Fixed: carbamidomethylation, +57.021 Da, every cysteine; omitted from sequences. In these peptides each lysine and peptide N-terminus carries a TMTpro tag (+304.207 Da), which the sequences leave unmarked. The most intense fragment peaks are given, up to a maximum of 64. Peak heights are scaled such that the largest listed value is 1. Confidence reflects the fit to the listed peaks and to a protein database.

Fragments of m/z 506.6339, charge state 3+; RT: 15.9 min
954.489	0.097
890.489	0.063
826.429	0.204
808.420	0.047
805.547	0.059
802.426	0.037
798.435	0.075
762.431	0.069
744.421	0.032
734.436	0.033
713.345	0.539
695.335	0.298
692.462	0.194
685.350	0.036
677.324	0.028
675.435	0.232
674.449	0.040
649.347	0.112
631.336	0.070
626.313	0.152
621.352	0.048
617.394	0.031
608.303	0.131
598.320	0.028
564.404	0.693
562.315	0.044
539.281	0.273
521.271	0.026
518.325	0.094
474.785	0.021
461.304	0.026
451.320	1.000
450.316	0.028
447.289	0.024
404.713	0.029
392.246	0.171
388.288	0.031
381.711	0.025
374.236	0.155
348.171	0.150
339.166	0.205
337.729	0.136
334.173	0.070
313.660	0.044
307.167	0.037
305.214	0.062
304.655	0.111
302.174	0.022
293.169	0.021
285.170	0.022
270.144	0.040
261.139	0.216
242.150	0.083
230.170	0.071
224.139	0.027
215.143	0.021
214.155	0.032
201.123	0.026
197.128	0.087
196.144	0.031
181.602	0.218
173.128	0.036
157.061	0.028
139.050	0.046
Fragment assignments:
m/z 173.128: internal-SL-28
m/z 201.123: internal-SL
m/z 214.155: internal-LQ-28
m/z 242.150: internal-LQ
m/z 305.214: tag ion
m/z 392.246: b1
m/z 451.320: y1
m/z 521.271: b2-18
m/z 539.281: b2
m/z 562.315: b3-64
m/z 564.404: y2
m/z 598.320: a3
m/z 608.303: b3-18
m/z 626.313: b3
m/z 649.347: b4-64
m/z 674.449: y3-18
m/z 675.435: y3-17
m/z 685.350: a4
m/z 692.462: y3
m/z 695.335: b4-18
m/z 713.345: b4
m/z 762.431: b5-64
m/z 798.435: a5
m/z 805.547: y4
m/z 808.420: b5-18
m/z 826.429: b5
m/z 890.489: b6-64
m/z 954.489: b6
First choice: SM(+15.99)SSLQIK - high
Mods: oxidation on M2
Elemental formula: C53[13C]14H118N12[15N]4O20S
Calculated mass: 1516.8780 Da
Matched intensity: 68%
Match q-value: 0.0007
From protein: ATP-dependent RNA helicase DDX19A (Ddx19a, Q61655)
Taxon: Mus musculus
Residues the ladder does not order: none

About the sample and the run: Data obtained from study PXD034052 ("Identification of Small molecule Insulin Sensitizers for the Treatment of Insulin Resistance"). Biological source: Mus musculus. Experimental condition: multiplex: pooled TMTpro-16plex channels of mixed experimental conditions. Digestion of the proteins employed trypsin. Instrument: Orbitrap Eclipse; fragmentation: HCD.